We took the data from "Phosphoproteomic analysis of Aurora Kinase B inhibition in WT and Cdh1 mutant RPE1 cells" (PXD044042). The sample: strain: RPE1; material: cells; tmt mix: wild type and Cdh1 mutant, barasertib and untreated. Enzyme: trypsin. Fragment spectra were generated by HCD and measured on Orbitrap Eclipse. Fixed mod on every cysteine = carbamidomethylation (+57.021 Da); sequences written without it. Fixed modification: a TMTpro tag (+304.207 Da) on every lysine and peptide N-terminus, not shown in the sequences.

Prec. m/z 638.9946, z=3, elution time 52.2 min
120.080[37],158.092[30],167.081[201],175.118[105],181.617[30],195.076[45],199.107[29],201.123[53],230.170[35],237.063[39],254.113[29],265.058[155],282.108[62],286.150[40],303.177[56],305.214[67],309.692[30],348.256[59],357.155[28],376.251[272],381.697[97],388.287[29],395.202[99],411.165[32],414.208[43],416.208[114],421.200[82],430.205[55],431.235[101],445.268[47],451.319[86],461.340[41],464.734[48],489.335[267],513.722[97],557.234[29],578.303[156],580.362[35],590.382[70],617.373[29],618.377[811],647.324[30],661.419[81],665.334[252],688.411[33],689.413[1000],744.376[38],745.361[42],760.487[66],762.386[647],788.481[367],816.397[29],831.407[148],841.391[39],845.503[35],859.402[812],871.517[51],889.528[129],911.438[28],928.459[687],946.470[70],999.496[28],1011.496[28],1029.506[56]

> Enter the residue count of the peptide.
Its length is 14 residues.

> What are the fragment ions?
120.08 (Imm-F), 158.09 (y1-NH3), 175.12 (y1), 199.11 (internal TP), 201.12 (internal VT), 237.06 (internal PS[+79.9663]-CO), 265.06 (internal PS[+79.9663]), 286.15 (y2-NH3), 303.18 (y2), 305.21 (whole tag), 348.26 (a1), 376.25 (b1), 381.70 (y6^2), 414.21 (y3-NH3), 416.21 (y7-H3PO4^2), 431.24 (y3), 461.34 (a2), 464.73 (y8-H3PO4^2), 489.34 (b2), 513.72 (y8^2), 578.30 (y4), 590.38 (a3), 618.38 (b3), 647.32 (y5-H2O), 661.42 (a4), 665.33 (y5), 689.41 (b4), 744.38 (y6-H2O), 745.36 (y6-NH3), 760.49 (a5), 762.39 (y6), 788.48 (b5), 831.41 (y7-H3PO4), 871.52 (b6-H2O), 889.53 (b6), 928.46 (y8-H3PO4), 1029.51 (y9-H3PO4)

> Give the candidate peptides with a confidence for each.
1) ALEAVTPS[+79.9663]PSFQQR - 99%